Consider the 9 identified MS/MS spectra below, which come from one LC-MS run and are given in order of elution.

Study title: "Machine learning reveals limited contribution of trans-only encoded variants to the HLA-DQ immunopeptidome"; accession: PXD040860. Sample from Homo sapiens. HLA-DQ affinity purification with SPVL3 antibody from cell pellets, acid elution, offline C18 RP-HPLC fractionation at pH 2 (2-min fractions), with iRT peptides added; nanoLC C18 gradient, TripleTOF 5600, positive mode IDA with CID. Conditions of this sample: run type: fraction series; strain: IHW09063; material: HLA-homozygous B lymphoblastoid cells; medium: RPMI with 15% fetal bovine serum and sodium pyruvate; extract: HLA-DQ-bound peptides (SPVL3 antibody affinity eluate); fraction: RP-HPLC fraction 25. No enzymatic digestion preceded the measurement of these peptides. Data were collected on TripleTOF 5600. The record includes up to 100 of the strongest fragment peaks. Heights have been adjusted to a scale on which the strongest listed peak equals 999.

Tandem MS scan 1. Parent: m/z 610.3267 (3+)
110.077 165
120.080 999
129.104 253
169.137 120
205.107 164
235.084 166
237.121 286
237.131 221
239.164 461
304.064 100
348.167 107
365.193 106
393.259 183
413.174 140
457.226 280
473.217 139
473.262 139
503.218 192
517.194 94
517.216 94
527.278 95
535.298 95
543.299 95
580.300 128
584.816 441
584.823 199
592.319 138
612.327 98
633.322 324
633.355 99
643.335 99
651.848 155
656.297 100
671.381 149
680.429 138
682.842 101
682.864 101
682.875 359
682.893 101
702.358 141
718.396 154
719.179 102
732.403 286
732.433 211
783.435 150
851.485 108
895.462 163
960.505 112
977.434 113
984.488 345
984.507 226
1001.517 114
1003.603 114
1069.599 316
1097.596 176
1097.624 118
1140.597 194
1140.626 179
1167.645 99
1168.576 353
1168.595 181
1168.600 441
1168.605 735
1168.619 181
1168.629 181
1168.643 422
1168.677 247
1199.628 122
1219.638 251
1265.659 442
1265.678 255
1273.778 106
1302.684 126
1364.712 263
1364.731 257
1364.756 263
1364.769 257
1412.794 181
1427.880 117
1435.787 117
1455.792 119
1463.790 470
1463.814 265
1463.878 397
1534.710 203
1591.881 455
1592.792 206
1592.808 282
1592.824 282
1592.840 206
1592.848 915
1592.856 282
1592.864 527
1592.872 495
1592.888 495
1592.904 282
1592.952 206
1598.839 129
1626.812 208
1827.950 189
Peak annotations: 237.121 (y2+); 732.403 (y7+); 984.488 (b8+); 1097.596 (b9+); 1168.605 (b10+); 584.816 (b10++); 1265.659 (b11+); 633.322 (b11++); 1364.731 (b12+); 682.864 (b12++); 1463.790 (b13+); 1592.840 (b14+); 348.167 (y3-H2O+); 643.335 (y6-H2O+); 1412.794 (y13-H2O+); 235.084 (b2-NH3+); 1140.626 (a10+); 1435.787 (a13+); 120.080 (F immonium)
Match: HNFVIRCNLAPVVEFA, 0.90
Mods: none; Precursor mass error: +7.0 ppm; From protein: CMP-N-acetylneuraminate-poly-alpha-2,8-sialyltransferase (ST8SIA4, Q92187); Protein's organism: Homo sapiens

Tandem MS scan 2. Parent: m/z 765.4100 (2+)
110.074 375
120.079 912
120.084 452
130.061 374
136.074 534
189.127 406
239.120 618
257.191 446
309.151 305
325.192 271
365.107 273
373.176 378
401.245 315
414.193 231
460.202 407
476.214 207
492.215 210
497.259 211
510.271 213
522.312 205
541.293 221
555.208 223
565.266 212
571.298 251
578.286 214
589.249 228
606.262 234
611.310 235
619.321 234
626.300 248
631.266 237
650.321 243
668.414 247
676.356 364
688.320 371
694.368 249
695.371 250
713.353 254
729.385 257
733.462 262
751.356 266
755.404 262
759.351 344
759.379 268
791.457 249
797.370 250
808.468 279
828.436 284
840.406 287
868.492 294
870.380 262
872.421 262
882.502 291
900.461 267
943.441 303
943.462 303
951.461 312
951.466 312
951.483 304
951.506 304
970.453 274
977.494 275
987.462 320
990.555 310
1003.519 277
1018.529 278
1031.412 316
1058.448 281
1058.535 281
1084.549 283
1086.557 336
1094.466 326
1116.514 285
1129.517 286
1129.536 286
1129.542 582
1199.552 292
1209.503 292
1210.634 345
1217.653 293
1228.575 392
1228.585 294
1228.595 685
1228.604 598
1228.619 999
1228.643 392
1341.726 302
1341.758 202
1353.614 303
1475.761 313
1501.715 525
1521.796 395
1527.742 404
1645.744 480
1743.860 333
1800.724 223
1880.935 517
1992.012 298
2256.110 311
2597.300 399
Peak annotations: 189.127 (y2+); 460.202 (b4+); 589.249 (b5+); 759.351 (b7+); 872.421 (b8+); 943.462 (b9+); 1058.535 (b10+); 1129.536 (b11+); 565.266 (b11++); 1228.604 (b12+); 1341.726 (b13+); 1210.634 (b12-H2O+)
Match: DKDTELGIADAVIAV, 0.90
Mods: none; Precursor mass error: +4.6 ppm; From protein: Probable carboxypeptidase X1 (CPXM1, Q96SM3); Protein's organism: Homo sapiens

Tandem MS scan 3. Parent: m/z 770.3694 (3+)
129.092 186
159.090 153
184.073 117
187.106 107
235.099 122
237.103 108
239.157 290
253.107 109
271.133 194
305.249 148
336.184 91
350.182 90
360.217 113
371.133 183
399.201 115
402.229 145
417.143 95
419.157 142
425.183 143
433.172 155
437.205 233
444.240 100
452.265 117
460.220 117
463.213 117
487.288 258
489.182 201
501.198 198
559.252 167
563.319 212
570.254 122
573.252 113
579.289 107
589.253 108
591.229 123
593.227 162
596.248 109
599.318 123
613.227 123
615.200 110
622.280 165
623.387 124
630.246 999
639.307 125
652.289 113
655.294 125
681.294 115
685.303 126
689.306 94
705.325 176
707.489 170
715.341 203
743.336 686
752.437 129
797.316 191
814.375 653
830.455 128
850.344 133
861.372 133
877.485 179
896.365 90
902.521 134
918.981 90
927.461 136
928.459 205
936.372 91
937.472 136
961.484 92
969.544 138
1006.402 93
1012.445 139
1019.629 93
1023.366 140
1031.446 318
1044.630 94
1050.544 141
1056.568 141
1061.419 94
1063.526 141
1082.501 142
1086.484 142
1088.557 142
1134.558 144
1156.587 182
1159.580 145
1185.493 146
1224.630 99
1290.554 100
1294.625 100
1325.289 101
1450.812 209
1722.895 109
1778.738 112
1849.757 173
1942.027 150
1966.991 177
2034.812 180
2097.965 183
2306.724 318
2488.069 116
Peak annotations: 235.099 (y2+); 460.220 (y4+); 961.484 (y8+); 743.336 (b14++); 1088.557 (b20++); 1159.580 (y10-H2O+); 814.375 (y15-NH3++)
Match: EQPGPRAPDPSLCHHNLQPTD, 0.90
Mods: none; Precursor mass error: +9.0 ppm; From protein: Testis-expressed protein 26 (TEX26, Q8N6G2); Protein's organism: Homo sapiens

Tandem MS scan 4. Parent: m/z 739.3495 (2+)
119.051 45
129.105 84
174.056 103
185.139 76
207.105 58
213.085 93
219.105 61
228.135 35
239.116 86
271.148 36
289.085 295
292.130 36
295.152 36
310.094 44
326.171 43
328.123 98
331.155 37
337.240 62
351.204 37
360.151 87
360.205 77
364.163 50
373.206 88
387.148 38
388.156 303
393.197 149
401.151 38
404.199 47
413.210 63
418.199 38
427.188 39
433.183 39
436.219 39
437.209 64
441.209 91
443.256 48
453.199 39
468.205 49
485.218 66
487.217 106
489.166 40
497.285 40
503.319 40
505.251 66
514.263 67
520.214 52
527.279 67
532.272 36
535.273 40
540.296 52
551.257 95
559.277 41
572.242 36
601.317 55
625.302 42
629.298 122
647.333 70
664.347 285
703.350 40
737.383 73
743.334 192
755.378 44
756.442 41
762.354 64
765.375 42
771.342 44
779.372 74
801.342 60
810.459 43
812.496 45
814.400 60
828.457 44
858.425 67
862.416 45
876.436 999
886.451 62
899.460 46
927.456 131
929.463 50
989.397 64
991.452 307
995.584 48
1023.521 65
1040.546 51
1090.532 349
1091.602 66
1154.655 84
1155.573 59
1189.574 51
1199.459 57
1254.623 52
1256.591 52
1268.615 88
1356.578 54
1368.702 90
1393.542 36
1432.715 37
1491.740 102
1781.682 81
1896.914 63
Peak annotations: 404.199 (y3+); 551.257 (y4+); 664.347 (y5+); 779.372 (y6+); 876.436 (y7+); 991.452 (y8+); 1090.532 (y9+); 1189.574 (y10+); 174.056 (b1+); 289.085 (b2+); 388.156 (b3+); 487.217 (b4+); 387.148 (y3-NH3+); 647.333 (y5-NH3+); 762.354 (y6-NH3+); 858.425 (y7-H2O+); 360.151 (a3+); 213.085 (internal-DP); 271.148 (internal-NR); 326.171 (internal-PDI); 427.188 (internal-VDPD)
Match: [Acetyl]-MDVVDPDIFNRD, 0.90
Mods: acetylation on the N-terminus; Precursor mass error: +19.6 ppm; From protein: Mitogen-activated protein kinase kinase kinase kinase 1 (MAP4K1, Q92918); Protein's organism: Homo sapiens

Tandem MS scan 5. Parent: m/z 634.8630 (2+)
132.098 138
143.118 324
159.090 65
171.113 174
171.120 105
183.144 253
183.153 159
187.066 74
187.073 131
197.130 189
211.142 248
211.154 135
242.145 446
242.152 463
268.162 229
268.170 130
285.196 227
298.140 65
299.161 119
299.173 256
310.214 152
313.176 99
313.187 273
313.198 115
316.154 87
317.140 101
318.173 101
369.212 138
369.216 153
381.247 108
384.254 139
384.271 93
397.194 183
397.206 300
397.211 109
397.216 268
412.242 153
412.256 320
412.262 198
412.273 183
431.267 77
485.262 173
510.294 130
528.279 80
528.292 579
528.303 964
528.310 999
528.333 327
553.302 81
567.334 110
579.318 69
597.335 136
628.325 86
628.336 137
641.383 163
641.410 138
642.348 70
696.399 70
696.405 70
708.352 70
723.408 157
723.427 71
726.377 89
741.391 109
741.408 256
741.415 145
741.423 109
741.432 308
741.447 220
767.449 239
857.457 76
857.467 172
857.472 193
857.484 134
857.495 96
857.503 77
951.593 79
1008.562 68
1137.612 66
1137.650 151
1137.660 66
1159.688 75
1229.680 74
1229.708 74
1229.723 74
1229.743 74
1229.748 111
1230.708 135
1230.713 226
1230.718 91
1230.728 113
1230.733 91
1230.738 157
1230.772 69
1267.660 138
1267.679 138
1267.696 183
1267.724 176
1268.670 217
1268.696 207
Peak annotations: 132.098 (y1+); 318.173 (y3+); 528.303 (y5+); 641.383 (y6+); 857.457 (y8+); 171.113 (b2+); 242.152 (b3+); 313.187 (b4+); 412.256 (b5+); 628.325 (b7+); 741.415 (b8+); 1008.562 (b11+); 1137.612 (b12+); 510.294 (y5-H2O+); 723.408 (b8-H2O+); 143.118 (a2+); 285.196 (a4+); 384.254 (a5+); 1268.696 (precursor+); 268.162 (internal-PLG); 298.140 (internal-VTD-H2O); 316.154 (internal-VTD); 381.247 (internal-IPLG); 397.206 (internal-PLGE)
Match: GIAAVTDIPLGEI, 0.99
Mods: none; Precursor mass error: +7.2 ppm; From protein: Acid ceramidase (ASAH1, Q13510); Protein's organism: Homo sapiens

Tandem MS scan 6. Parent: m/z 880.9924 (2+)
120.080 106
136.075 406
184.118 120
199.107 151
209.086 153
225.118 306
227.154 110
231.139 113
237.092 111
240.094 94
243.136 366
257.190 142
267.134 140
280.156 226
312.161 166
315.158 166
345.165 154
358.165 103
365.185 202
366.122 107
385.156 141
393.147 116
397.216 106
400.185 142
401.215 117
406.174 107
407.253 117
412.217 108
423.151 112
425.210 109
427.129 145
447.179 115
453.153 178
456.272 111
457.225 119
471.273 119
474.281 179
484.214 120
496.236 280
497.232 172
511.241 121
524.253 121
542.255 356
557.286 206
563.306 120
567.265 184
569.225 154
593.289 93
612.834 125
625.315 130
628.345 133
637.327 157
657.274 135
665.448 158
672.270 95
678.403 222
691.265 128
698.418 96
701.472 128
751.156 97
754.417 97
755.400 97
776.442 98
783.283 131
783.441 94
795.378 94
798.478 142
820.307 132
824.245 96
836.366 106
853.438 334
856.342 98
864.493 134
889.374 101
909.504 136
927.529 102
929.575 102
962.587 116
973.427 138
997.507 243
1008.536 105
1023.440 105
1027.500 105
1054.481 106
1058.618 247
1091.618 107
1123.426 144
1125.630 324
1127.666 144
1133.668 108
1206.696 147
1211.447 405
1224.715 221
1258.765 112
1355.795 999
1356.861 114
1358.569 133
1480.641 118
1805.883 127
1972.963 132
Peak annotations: 701.472 (y6+); 929.575 (y8+); 1058.618 (y9+); 1258.765 (y11+); 1355.795 (y12+); 678.403 (y12++); 243.136 (b2+); 358.165 (internal-LED); 542.255 (internal-PSLED); 136.075 (Y immonium)
Match: [Acetyl]-SLYPSLEDLKVDKVI, 0.99
Mods: acetylation on the N-terminus; Precursor mass error: +5.4 ppm; From protein: Syntenin-1 (SDCBP, O00560); Protein's organism: Homo sapiens

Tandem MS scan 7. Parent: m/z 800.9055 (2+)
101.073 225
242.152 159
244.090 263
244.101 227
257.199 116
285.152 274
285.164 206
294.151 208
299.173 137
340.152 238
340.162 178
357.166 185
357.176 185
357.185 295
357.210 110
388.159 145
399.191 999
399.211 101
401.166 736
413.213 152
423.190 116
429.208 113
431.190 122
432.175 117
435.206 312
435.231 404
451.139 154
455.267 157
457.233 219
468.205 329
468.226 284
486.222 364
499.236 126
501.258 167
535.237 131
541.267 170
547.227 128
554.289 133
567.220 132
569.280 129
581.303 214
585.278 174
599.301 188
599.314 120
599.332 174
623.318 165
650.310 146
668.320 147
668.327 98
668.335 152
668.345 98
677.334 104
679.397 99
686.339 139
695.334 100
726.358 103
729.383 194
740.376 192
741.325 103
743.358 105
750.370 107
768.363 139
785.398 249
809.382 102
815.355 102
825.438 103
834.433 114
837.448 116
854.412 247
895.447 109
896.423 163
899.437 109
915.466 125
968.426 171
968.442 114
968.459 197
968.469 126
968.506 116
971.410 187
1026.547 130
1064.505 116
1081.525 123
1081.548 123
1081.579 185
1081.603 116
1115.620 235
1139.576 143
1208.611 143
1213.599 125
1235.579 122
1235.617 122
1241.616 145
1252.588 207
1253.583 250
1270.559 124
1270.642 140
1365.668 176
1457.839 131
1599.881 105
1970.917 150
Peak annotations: 729.383 (y7+); 915.466 (y8+); 1115.620 (y10+); 244.090 (b2+); 357.176 (b3+); 486.222 (b4+); 599.301 (b5+); 686.339 (b6+); 1213.599 (b10+); 1270.642 (b11+); 340.152 (b3-NH3+); 468.205 (b4-H2O+); 581.303 (b5-H2O+); 668.327 (b6-H2O+); 854.412 (b7-H2O+); 968.442 (b8-H2O+); 1081.525 (b9-H2O+); 1252.588 (b11-H2O+); 1253.583 (b11-NH3+); 1365.668 (b12-H2O+); 101.073 (a1+); 285.152 (internal-LNG); 299.173 (internal-GLQ); 388.159 (internal-SWN); 413.213 (internal-NGLQ)
Match: QDLELSWNLNGLQA, 0.99
Mods: none; Precursor mass error: +4.5 ppm; From protein: Low affinity immunoglobulin epsilon Fc receptor (FCER2, P06734); Protein's organism: Homo sapiens

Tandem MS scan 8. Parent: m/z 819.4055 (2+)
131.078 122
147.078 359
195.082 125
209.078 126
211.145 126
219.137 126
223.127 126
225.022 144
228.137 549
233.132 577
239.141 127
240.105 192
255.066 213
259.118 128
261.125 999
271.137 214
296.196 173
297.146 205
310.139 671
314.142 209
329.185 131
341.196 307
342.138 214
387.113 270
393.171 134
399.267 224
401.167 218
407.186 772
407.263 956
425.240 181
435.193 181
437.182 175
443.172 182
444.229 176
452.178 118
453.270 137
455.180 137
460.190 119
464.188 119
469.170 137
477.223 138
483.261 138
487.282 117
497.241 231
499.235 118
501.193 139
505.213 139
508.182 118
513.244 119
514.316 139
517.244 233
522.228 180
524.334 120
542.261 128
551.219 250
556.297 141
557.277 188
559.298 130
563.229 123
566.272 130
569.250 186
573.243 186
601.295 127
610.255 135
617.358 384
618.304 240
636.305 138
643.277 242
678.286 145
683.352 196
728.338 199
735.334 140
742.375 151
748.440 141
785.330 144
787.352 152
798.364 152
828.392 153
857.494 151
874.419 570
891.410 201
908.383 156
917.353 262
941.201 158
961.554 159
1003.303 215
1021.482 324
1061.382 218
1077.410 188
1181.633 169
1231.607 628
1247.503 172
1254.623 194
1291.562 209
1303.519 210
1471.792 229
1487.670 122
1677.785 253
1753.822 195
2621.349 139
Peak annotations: 147.078 (y1+); 310.139 (y2+); 407.186 (y3+); 617.358 (y5+); 228.137 (b2+); 559.298 (b5+); 874.419 (b8+); 1021.482 (b9+); 1231.607 (b11+); 542.261 (b5-NH3+); 742.375 (b7-NH3+)
Match: INIMSAEDFPLPYQ, 0.99
Mods: none; Precursor mass error: +9.6 ppm; From protein: Epsilon-sarcoglycan (SGCE, O43556); Protein's organism: Homo sapiens

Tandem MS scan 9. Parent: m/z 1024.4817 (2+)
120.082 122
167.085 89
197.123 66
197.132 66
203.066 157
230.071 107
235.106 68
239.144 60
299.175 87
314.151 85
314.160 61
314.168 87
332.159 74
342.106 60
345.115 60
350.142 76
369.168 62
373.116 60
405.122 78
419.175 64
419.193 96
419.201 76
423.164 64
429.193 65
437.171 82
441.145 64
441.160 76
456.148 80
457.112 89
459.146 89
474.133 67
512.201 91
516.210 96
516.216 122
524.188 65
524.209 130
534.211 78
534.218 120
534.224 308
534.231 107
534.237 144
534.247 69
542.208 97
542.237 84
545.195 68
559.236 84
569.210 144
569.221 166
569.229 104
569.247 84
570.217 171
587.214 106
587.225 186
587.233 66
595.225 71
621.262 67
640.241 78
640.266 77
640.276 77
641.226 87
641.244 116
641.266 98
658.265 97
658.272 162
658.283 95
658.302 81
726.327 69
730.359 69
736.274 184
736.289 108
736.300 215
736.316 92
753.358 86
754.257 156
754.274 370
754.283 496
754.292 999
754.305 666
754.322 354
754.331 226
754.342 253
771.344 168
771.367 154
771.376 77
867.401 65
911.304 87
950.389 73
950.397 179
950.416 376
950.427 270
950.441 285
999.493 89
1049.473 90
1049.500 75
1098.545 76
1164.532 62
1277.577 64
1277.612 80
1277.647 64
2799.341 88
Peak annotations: 570.217 (y5+); 754.292 (y7+); 950.416 (y9+); 1049.473 (y10+); 1164.532 (y11+); 1277.577 (y12+); 474.133 (b4+); 587.233 (b5+); 658.265 (b6+); 771.344 (b7+); 999.493 (b9+); 1098.545 (b10+); 203.066 (y2-H2O+); 405.122 (y4-H2O+); 736.274 (y7-H2O+); 342.106 (b3-H2O+); 456.148 (b4-H2O+); 457.112 (b4-NH3+); 569.221 (b5-H2O+); 640.266 (b6-H2O+); 641.244 (b6-NH3+); 753.358 (b7-H2O+); 754.322 (b7-NH3+); 867.401 (b8-NH3+); 1277.612 (b12-NH3+); 559.236 (a5+); 299.175 (internal-NIA); 314.151 (internal-PSF-H2O); 332.159 (internal-PSF); 350.142 (internal-FSD); 419.193 (internal-PSFS); 437.171 (internal-SFSD); 534.224 (internal-PSFSD); 621.262 (internal-PSFSDS); 120.082 (F immonium)
Match: EDDNIAIIDVPVPSFSDSD, 0.99
Mods: none; Precursor mass error: +10.7 ppm; From protein: Integral membrane protein 2A (ITM2A, O43736); Protein's organism: Homo sapiens